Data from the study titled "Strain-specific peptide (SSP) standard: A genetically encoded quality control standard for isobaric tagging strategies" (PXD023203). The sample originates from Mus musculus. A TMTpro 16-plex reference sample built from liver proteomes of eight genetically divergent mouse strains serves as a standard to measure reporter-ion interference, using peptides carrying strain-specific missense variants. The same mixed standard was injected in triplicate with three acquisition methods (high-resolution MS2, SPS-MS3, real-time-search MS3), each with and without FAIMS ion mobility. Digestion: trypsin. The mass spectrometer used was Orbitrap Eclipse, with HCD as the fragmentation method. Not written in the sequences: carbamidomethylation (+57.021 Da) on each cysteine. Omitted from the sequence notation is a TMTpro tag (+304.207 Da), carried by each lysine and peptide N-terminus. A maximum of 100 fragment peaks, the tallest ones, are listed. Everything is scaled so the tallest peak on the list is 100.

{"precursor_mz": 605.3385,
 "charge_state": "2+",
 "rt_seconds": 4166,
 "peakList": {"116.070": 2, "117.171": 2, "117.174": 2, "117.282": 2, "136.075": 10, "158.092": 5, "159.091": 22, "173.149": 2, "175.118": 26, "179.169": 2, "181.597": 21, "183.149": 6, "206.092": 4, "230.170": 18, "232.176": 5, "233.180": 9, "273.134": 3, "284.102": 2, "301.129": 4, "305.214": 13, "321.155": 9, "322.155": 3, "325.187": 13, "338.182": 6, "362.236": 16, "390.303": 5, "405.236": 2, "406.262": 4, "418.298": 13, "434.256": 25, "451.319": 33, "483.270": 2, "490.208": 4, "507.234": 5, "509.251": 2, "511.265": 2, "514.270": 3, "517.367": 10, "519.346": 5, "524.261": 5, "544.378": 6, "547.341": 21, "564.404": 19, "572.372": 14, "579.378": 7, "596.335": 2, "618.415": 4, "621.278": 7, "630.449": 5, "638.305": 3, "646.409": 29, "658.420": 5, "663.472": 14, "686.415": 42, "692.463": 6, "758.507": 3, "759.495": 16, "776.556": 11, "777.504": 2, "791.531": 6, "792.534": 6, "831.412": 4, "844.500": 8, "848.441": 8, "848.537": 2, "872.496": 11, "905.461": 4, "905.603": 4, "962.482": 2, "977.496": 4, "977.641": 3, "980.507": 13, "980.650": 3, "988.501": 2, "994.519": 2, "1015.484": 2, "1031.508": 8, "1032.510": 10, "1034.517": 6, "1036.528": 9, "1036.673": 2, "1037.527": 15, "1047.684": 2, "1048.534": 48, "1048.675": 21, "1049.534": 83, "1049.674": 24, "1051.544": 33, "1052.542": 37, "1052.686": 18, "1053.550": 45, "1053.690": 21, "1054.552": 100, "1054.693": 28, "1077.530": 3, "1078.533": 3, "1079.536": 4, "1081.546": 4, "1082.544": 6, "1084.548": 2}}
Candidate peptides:
* GPLNWYR	98%
Mods: only the fixed ones; Cleavages seen: 5 of 6; From protein: Bifunctional epoxide hydrolase 2 (Ephx2, P34914); Location: 460-466; Taxon: Mus musculus; Observed mass: 1208.662 Da
Annotation: 136.075 [imm. Y]; 158.092 [y1-NH3]; 159.091 [imm. W]; 175.118 [y1]; 305.214 [cleaved tag]; 321.155 [y2-NH3]; 338.182 [y2]; 362.236 [b1]; 507.234 [y3-NH3]; 524.261 [y3]; 544.378 [a3]; 572.372 [b3]; 596.335 [parent-H2O^2]; 621.278 [y4-NH3]; 638.305 [y4]; 658.420 [a4]; 686.415 [b4]; 831.412 [y6-NH3]; 844.500 [a5]; 848.441 [y6]; 872.496 [b5]